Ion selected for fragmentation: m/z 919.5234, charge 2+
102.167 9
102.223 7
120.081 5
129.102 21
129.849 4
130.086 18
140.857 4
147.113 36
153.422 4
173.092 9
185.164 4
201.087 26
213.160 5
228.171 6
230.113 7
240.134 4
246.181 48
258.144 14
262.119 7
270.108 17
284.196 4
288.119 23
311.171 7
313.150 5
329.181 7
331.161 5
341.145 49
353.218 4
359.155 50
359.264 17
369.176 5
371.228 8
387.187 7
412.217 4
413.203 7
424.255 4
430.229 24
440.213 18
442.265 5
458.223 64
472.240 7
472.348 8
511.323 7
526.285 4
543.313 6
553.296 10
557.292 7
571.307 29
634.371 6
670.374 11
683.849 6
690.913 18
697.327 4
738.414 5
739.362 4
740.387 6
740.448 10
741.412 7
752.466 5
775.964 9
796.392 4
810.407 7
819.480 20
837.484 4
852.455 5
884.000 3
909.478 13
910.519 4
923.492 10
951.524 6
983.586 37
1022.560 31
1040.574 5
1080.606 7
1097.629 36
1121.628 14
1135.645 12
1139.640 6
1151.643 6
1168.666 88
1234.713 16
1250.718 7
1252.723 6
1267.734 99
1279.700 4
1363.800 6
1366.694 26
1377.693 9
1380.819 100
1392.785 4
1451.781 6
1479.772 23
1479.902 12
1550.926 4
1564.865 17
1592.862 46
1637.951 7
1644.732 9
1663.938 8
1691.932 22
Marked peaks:
147.113,y1
246.181,y2
359.264,y3
472.348,y4
983.586,y8
1097.629,y9
1168.666,y10
1267.734,y11
634.371,y11²⁺
1380.819,y12
690.913,y12²⁺
740.448,y13²⁺
1550.926,y14
775.964,y14²⁺
1637.951,y15
819.480,y15²⁺
884.000,y16²⁺
201.087,b2
288.119,b3
359.155,b4
458.223,b5
571.307,b6
670.374,b7
741.412,b8
1366.694,b13
683.849,b13²⁺
1479.772,b14
740.387,b14²⁺
1592.862,b15
1691.932,b16
129.102,y1-H2O
130.086,y1-NH3
228.171,y2-H2O
1080.606,y9-NH3
1151.643,y10-NH3
1250.718,y11-NH3
1363.800,y12-NH3
270.108,b3-H2O
341.145,b4-H2O
440.213,b5-H2O
553.296,b6-H2O
173.092,a2
331.161,a4
430.229,a5
543.313,a6
1451.781,a14
1564.865,a15
1663.938,a16
910.519,p-H2O²⁺
185.164,VI-CO internal
213.160,VI internal
240.134,SAV-H2O internal
258.144,SAV internal
284.196,AVI internal
371.228,SAVI internal
387.187,ESAV internal
738.414,PREEII internal
Possible peptides:
#1 AESAVIVANPREEIIVK (confidence 99%)
Chemical formula: C81H140N22O26; Calculated mass: 1837.0309 Da; Matched intensity: 79%; Bond coverage: 13 of 16; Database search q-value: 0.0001; Organism: Homo sapiens; Measured neutral mass: 1837.032 Da; Order not shown by the fragments: P10-E13

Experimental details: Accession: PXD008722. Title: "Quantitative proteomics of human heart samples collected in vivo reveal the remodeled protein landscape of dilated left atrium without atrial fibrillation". The sample material stems from Homo sapiens. Experimental condition: material: right atrium biopsy; clinical group: mitral valve regurgitation; fraction: 4. The digesting enzyme was trypsin. Instrument = Q Exactive; fragmentation = HCD.